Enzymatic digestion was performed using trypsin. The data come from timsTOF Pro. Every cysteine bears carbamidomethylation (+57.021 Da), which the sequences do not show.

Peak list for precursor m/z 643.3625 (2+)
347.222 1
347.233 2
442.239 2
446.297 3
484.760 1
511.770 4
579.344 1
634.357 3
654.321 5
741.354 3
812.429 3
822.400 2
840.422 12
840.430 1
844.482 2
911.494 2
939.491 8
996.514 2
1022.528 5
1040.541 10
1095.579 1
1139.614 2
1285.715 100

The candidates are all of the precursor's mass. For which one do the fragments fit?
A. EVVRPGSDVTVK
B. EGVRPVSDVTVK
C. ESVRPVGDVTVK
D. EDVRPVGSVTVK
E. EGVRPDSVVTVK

EGVRPDSVVTVK, candidate E. Ion matches (b and y): 6 for A, 8 for B, 6 for C, 6 for D and 10 for E.

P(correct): 99%
Fragment ions: 347.23 is y(3); 442.24 is b(4); 446.30 is y(4); 511.77 is b(10)-H2O++; 634.36 is precursor-H2O++; 654.32 is b(6); 741.35 is b(7); 812.43 is a(8); 822.40 is b(8)-H2O; 840.42 is b(8); 844.48 is y(8); 911.49 is a(9); 939.49 is b(9); 1022.53 is b(10)-H2O; 1040.54 is b(10); 1139.61 is b(11); 1285.72 is precursor